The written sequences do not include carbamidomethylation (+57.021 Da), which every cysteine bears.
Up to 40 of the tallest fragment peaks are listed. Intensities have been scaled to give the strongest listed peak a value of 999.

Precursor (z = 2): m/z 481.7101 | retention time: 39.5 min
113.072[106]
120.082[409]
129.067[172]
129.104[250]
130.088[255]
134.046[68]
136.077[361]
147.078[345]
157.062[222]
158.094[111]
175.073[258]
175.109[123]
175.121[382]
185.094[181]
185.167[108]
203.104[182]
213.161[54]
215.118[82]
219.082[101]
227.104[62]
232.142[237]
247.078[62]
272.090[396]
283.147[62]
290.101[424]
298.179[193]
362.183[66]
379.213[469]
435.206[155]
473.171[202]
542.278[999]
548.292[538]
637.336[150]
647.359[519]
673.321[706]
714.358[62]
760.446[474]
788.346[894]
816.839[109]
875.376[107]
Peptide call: SSDMYFGR
Confidence: very high
Mass error: +9.6 ppm | Cleavages seen: 7 of 7 | Organism: Homo sapiens | Neutral mass: 961.406 Da
Peak labels: immonium F 120.082 | immonium Y 136.077 | a2 147.078 | b2-18 157.062 | y1-17 158.094 | b2 175.073 | y1 175.121 | y2-17 215.118 | internal DM-28 219.082 | y2 232.142 | internal DM 247.078 | b3-18 272.090 | b3 290.101 | y3-17 362.183 | y3 379.213 | y4 542.278 | y5 673.321 | y6 788.346 | y7 875.376

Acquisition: Sample origin: Homo sapiens. Note that fragmentation was by HCD.